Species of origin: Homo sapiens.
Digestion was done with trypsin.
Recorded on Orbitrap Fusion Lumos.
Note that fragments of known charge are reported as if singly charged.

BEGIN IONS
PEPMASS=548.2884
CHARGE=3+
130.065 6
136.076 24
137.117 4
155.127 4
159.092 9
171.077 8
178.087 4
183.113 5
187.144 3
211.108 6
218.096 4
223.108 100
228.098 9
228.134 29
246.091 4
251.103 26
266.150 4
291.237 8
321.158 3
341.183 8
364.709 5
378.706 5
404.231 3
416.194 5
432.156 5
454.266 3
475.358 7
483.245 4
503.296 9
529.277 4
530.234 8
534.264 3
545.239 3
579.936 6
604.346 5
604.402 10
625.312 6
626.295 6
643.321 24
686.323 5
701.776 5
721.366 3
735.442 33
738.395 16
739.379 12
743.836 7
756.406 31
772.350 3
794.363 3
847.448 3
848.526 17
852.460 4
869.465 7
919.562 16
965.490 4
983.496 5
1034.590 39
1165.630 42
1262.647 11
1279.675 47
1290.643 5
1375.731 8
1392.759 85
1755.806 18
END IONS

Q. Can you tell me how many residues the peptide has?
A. 14 residues.

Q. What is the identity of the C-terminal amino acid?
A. K, lysine.

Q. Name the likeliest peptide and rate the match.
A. SYLNMDAIMEAIK(+8.01)K(+8.01), probability 99%

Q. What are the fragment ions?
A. 223.108 = a(2), 1392.759 = y(12), 1279.675 = y(11), 1165.630 = y(10), 1034.590 = y(9), 735.442 = y(6), 228.134 = internal LN, 251.103 = b(2), 136.076 = imm Y, 848.526 = y(7), 919.562 = y(8), 1262.647 = y(11)-NH3, 604.402 = y(5), 1375.731 = y(12)-NH3, 291.237 = y(2), 475.358 = y(4), 432.156 = internal NMDA, 218.096 = internal NM-CO, 246.091 = internal NM, 137.117 = y(1)-H2O, 155.127 = y(1)